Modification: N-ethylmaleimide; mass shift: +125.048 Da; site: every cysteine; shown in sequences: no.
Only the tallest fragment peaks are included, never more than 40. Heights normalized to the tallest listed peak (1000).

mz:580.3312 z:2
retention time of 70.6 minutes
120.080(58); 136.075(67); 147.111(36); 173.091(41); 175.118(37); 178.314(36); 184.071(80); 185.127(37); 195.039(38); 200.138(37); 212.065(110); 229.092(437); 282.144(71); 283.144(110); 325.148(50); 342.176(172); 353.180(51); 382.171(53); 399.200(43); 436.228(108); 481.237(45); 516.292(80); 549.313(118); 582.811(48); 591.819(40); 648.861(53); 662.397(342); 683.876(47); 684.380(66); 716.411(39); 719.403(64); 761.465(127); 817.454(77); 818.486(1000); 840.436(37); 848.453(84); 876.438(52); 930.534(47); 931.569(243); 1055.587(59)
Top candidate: NNIGVLLFNR
Probability: 0.99
PTMs: none; Molecular formula: C52H86N16O14; Error: -2.7 ppm; Explained intensity: 68%; Precursor neutral mass: 1158.648 Da; Residues whose order the peaks leave open: F8-N9
Annotated peaks:
120.080(58) Imm-F; 136.075(67) unassigned; 147.111(36) unassigned; 173.091(41) unassigned; 175.118(37) y(1); 178.314(36) unassigned; 184.071(80) unassigned; 185.127(37) unassigned; 195.039(38) unassigned; 200.138(37) unassigned; 212.065(110) b(2)-NH3; 229.092(437) b(2); 282.144(71) unassigned; 283.144(110) unassigned; 325.148(50) b(3)-NH3; 342.176(172) b(3); 353.180(51) unassigned; 382.171(53) b(4)-NH3; 399.200(43) b(4); 436.228(108) y(3); 481.237(45) b(5)-NH3; 516.292(80) unassigned; 549.313(118) y(4); 582.811(48) unassigned; 591.819(40) unassigned; 648.861(53) unassigned; 662.397(342) y(5); 683.876(47) unassigned; 684.380(66) unassigned; 716.411(39) unassigned; 719.403(64) unassigned; 761.465(127) y(6); 817.454(77) unassigned; 818.486(1000) y(7); 840.436(37) unassigned; 848.453(84) unassigned; 876.438(52) unassigned; 930.534(47) unassigned; 931.569(243) y(8); 1055.587(59) unassigned

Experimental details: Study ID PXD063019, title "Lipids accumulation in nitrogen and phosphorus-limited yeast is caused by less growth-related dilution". The study covers Yarrowia lipolytica and Rhodotorula toruloides. Conditions of this sample: strain: IFO0880; material: cells; method: label-free data-dependent acquisition, Orbitrap Fusion Lumos. Digestion: trypsin. The fragments were produced by HCD.